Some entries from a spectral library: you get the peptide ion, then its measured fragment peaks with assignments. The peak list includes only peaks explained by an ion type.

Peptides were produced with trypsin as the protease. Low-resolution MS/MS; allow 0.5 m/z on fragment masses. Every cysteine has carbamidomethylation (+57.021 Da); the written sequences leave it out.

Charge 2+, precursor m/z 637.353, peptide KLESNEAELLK
373.24 131 y3
573.37 182 y5
628.30 704 prec-18^2+
702.42 91 y6
816.38 90 y7
901.45 425 b8
903.42 513 y8
1014.49 498 b9
1032.48 999 y9
1033.52 129 y9 isotope
1127.56 474 b10
1145.59 977 y10
1146.54 96 y10 isotope
Confidence: 99%